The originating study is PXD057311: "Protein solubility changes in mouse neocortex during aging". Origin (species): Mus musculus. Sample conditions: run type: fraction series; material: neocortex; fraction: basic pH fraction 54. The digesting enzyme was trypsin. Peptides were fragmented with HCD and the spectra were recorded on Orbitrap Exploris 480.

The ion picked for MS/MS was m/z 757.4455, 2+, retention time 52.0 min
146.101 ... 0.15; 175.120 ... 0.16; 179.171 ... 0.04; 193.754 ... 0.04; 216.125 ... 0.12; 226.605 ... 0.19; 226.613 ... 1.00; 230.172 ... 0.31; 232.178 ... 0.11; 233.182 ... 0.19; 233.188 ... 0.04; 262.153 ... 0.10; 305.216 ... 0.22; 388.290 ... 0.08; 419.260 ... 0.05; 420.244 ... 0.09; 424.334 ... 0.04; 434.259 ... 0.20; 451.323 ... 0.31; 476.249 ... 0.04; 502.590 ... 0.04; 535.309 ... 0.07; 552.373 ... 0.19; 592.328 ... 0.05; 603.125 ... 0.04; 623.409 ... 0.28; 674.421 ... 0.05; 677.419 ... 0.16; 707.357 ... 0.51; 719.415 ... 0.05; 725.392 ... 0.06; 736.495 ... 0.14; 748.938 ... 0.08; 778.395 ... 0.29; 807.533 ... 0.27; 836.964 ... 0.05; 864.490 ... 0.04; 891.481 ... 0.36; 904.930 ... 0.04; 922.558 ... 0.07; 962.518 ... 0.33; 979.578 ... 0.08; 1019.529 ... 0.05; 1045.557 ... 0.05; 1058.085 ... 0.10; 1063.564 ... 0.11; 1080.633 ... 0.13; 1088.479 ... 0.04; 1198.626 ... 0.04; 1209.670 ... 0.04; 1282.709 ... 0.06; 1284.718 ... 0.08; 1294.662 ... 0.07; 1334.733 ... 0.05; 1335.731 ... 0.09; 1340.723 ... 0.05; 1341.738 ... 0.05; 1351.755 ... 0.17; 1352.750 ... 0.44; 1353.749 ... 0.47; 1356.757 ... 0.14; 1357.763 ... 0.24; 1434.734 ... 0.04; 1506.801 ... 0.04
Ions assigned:
  305.216 cleaved tag
  434.259 b1
  451.323 y1
  535.309 b2
  552.373 y2
  592.328 b3
  623.409 y3
  707.357 b4
  736.495 y4
  748.938 precursor-NH3++
  778.395 b5
  807.533 y5
  891.481 b6
  922.558 y6
  962.518 b7
  979.578 y7
  1045.557 b8-H2O
  1063.564 b8
  1080.633 y8
Top hit: (+304.21)-ETGDALATK(+304.21), probability 99%
Mods: a TMTpro tag on the N-terminus and a TMTpro tag on K9
Precursor mass error: +7.9 ppm
Backbone bonds with an ion: 8 of 8
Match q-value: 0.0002
Protein: Zinc finger and BTB domain-containing protein 38 (Zbtb38, Q3LR78)
Residues: 251-259
Taxon: Mus musculus
Measured neutral mass: 1512.876 Da
Residues the ladder does not order: none